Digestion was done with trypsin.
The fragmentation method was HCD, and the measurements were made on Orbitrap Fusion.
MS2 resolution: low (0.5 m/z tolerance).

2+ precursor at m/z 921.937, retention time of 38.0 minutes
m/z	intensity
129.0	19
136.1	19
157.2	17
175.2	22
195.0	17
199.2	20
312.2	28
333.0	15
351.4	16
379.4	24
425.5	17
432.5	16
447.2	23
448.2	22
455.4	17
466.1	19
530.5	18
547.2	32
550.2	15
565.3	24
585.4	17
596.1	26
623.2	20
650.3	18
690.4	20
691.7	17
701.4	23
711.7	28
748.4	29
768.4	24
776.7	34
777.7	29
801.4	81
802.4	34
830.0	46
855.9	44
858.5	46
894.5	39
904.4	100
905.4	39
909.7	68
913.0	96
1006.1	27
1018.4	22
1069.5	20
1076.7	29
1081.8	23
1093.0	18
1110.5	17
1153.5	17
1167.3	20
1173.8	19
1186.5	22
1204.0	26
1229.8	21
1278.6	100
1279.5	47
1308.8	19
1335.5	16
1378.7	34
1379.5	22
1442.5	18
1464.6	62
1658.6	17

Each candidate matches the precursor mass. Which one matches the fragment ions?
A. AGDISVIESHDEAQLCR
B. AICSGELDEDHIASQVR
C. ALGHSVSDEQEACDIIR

Candidate C, ALGHSVSDEQEACDIIR. The matched b and y ions number 2 for A, 5 for B and 14 for C.

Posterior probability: 0.99
Assignments:
  175.2 y1+
  690.4 y6+
  1076.7 y9+
  1278.6 y11+
  1464.6 y13+
  801.4 y14++
  1658.6 y15+
  830.0 y15++
  379.4 b4+
  565.3 b6+
  1153.5 b11+
  1442.5 b14+
  547.2 b6-H2O+
  351.4 a4+
  157.2 a2+ or y1-H2O+
  913.0 precursor-H2O++
  1279.5 y11+ M+1